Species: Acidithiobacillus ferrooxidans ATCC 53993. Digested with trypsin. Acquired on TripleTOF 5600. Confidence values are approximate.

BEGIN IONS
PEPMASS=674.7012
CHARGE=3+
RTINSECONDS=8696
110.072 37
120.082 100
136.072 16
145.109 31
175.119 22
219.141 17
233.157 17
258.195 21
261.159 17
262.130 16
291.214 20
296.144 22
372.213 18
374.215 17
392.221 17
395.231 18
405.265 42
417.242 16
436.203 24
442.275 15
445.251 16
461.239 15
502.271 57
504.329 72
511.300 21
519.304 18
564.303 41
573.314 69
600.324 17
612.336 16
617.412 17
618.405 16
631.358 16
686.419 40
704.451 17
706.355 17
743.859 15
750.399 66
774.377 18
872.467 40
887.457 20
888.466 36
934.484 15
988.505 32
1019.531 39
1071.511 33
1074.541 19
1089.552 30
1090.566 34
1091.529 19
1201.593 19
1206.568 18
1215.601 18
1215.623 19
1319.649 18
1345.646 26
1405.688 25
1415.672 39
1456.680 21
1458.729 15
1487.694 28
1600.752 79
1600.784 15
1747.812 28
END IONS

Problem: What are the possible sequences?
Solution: (+144.10)-IFVLSTQTTHWFLER [99%]

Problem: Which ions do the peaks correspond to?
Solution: 175.119 -> y1, 417.242 -> y3, 750.399 -> y5, 887.457 -> y6, 988.505 -> y7, 1089.552 -> y8, 1405.688 -> y11, 258.195 -> b1, 405.265 -> b2, 504.329 -> b3, 617.412 -> b4, 704.451 -> b5, 110.072 -> immonium H, 120.082 -> immonium F, 145.109 -> cleaved tag

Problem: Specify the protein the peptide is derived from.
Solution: Amino-acid acetyltransferase (argA, A0A179BK27), residues 390 to 404.

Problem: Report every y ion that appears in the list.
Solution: y1, y3, y5, y6, y7, y8 and y11.